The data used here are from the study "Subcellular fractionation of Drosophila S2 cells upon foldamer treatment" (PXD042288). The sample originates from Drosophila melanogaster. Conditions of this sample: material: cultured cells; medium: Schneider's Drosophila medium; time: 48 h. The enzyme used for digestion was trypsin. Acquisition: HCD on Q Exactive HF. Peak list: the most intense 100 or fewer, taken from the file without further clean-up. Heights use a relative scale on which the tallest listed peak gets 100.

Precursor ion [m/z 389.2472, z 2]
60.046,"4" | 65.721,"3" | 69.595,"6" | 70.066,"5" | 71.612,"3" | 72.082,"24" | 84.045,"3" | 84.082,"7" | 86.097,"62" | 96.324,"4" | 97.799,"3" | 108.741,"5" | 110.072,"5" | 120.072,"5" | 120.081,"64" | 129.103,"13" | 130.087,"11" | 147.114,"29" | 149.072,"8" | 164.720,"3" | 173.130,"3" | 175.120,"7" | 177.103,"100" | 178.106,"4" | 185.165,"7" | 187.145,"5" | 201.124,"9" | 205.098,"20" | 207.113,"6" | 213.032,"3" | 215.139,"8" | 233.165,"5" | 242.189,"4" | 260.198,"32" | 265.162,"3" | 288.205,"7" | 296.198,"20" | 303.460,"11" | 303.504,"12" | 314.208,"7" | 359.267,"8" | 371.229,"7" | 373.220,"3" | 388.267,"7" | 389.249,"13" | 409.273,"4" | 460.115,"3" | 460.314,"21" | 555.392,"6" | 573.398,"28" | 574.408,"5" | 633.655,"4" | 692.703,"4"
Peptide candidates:
  GFLTVLK: very high, 99%
Modified residues: none | Elemental formula: C38H64N8O9 | Theoretical neutral mass: 776.4796 Da | Explained intensity: 76% | Bond coverage: 5 of 6 | Protein's organism: Drosophila melanogaster | Order taken from the database: G1-F2
Ion assignments:
| m/z | ion |
|---|---|
| 72.082 | imm. V |
| 84.082 | imm. K-NH3 |
| 86.097 | imm. L/I |
| 120.081 | imm. F |
| 129.103 | y1-H2O |
| 130.087 | y1-NH3 |
| 147.114 | y1 |
| 173.130 | TV-CO internal |
| 177.103 | a2 |
| 178.106 | a2 isotope |
| 187.145 | LT-CO internal |
| 201.124 | TV internal |
| 205.098 | b2 |
| 215.139 | LT internal |
| 242.189 | y2-H2O |
| 260.198 | y2 |
| 296.198 | LTV-H2O internal |
| 314.208 | LTV internal |
| 359.267 | y3 |
| 389.249 | precursor++ |
| 460.314 | y4 |
| 555.392 | y5-H2O |
| 573.398 | y5 |